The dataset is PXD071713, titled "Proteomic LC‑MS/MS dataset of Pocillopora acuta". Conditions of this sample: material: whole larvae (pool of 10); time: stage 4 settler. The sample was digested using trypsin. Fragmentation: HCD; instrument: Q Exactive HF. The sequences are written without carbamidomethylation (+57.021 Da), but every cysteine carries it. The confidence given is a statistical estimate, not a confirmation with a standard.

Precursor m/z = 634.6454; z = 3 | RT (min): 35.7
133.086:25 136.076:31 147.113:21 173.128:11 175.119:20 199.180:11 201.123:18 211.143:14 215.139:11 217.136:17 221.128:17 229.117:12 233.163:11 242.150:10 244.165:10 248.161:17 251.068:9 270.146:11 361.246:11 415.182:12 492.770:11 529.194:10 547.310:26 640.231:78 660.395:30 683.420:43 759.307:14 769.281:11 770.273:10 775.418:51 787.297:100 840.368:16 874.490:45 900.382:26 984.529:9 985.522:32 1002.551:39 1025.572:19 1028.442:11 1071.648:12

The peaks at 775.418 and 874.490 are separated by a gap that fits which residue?
gap=99.072; residue=valine (V); residue mass=99.068

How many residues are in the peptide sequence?
It contains 17 residues.

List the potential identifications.
SHDDGQFIQVDLGEITK (prob. 99%)

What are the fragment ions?
y1 (147.113); y2 (248.161); y3 (361.246); y5 (547.310); y6 (660.395); y7 (775.418); y8 (874.490); y9 (1002.551); b6 (640.231); b7 (787.297); b8 (900.382); b9 (1028.442); y9-H2O (984.529); y9-NH3 (985.522); y9-H2O(2+) (492.770); b7-H2O (769.281); b7-NH3 (770.273); a7 (759.307); int(DL-CO) (201.123); int(IT) (215.139); int(DL) (229.117); int(IQ) (242.150); int(DLGE) (415.182)

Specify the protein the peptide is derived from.
F5/8 type C domain-containing protein (PMEA_00001637, A0AAU9WC68, Pocillopora meandrina), residues 1012 to 1028.

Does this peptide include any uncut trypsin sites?
No site was missed.

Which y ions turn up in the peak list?
y1, y2, y3, y5, y6, y7, y8 and y9.

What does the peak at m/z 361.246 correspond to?
Assignment for m/z 361.246: y3, i.e. the last 3 residues (ITK), charge 1+.